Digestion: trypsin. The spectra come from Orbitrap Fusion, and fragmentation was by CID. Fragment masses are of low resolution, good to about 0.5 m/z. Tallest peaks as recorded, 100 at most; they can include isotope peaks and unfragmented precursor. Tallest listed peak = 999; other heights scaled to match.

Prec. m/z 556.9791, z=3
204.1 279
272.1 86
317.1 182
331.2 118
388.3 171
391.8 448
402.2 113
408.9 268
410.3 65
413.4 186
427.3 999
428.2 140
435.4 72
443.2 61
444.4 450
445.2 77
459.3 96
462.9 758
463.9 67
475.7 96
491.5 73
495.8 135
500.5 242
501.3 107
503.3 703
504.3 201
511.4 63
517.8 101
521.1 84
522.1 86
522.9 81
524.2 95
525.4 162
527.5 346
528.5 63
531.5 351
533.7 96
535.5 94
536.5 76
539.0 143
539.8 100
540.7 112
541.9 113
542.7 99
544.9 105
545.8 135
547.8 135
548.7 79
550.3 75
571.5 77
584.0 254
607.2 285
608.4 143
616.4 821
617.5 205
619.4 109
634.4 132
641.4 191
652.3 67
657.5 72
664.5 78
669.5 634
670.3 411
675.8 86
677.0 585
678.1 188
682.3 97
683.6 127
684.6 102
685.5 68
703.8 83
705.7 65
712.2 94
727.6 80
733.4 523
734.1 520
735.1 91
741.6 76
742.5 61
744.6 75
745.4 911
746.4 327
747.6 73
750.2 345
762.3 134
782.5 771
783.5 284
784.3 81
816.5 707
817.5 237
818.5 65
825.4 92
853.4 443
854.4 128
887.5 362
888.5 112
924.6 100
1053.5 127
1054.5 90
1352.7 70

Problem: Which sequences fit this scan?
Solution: VAC[Carbamidomethyl]AGPLLAAELDALGK
How sure: 99%
Alternative assignments: none in contention

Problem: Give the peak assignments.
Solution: y2+ at 204.1, y3+ at 317.1, b3+ at 331.2, y4+ at 388.3, b8++ at 391.8, b4+ at 402.2, y8++ at 408.9, b9++ at 427.3, y9-H2O++ at 435.4, y9++ at 444.4, b5+ at 459.3, b10++ at 462.9, y5+ at 503.3, y5+ M+1 at 504.3, b11++ at 527.5, b12++ at 584.0, y6+ at 616.4, y6+ M+1 at 617.5, y13++ at 634.4, b13++ at 641.4, b7+ at 669.5, b14++ at 677.0, b15++ at 733.4, y7+ at 745.4, y7+ M+1 at 746.4, y15++ at 750.2, b8+ at 782.5, b8+ M+1 at 783.5, y8+ at 816.5, y8+ M+1 at 817.5, b9+ at 853.4, b9+ M+1 at 854.4, y9+ at 887.5, y9+ M+1 at 888.5, b10+ at 924.6, b11+ at 1053.5, b11+ M+1 at 1054.5, b14+ at 1352.7

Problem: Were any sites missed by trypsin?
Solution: No site was missed.